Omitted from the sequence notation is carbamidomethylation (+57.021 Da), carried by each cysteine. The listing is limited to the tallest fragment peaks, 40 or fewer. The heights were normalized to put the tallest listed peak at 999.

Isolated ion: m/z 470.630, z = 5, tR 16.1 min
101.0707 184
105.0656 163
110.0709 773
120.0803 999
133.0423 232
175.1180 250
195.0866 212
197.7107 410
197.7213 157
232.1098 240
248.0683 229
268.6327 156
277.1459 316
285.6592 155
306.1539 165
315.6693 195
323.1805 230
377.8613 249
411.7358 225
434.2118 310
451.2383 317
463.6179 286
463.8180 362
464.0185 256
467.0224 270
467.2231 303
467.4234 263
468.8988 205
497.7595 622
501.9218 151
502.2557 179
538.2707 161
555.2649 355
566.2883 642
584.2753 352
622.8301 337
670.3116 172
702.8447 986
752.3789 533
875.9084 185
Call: KGHQFSCVCLHGDRKPHER selected as M+1 (prob. 90%)
Chemical formula: C98H154N36O28S2
Monoisotopic mass: 2347.1175 Da
Share of listed intensity explained: 78%
Bond coverage: 12 of 18
From protein: ATP-dependent RNA helicase DDX1 (DDX1, Q92499)
Protein positions: 536-554
Residues whose order the peaks leave open: K1-H3, G12-D13, R14-K15, P16-E18
Interpreted peaks:
- immonium Q, 101.0707
- immonium H, 110.0709
- immonium F, 120.0803
- immonium C(cam), 133.0423
- y1, 175.1180
- GH internal, 195.0866
- SC internal, 248.0683
- b3-NH3, 306.1539
- b3, 323.1805
- y9+++, 377.8613
- y6++, 411.7358
- b4-NH3, 434.2118
- b4, 451.2383
- precursor-NH3^5, 467.0224
- precursor-NH3^5 13C, 467.2231
- precursor-NH3^5 13C2, 467.4234
- y11+++, 468.8988
- y8++, 497.7595
- y12+++, 501.9218
- y12+++ 13C, 502.2557
- y4, 538.2707
- y13+++, 555.2649
- y9++, 566.2883
- y14+++, 584.2753
- y10++, 622.8301
- y11++, 702.8447
- y12++, 752.3789
- y14++, 875.9084

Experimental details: Sampled organism(s): Homo sapiens. Experimental condition: strain: HEK293; material: cells; method: SILAC labelling; fraction: 07. The proteins were cleaved with trypsin. Fragmentation: HCD.